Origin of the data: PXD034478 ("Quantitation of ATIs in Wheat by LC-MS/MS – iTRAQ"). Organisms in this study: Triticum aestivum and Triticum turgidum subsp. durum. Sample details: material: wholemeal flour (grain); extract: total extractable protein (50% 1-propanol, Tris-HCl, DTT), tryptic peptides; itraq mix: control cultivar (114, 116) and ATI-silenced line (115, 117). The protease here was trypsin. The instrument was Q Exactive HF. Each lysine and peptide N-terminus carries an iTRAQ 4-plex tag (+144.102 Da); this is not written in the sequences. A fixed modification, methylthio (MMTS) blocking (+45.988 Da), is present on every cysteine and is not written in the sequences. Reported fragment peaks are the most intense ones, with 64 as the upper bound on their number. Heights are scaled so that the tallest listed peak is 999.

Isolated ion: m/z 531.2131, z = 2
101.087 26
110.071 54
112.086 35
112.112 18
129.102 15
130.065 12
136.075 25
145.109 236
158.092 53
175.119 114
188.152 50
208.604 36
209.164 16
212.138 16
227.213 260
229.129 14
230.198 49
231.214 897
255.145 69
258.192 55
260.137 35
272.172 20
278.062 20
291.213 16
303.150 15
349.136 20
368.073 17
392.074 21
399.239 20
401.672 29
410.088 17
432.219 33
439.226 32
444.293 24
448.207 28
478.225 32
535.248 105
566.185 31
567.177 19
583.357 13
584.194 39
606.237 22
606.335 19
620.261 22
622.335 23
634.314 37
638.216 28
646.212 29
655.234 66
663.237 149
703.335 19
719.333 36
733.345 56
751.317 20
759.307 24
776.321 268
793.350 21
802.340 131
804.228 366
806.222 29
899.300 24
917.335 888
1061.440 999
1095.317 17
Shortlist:
1. LCACMER, very low, 35%
2. LACEMCR, very low, 10%
Peaks accounted for (best match): [(112.086, "imm(R-NH3)"), (145.109, "cleaved tag"), (158.092, "y1-NH3"), (175.119, "y1"), (230.198, "a1"), (258.192, "b1"), (478.225, "b3"), (566.185, "y4-H2O"), (567.177, "y4-NH3"), (584.194, "y4"), (655.234, "y5"), (804.228, "y6")]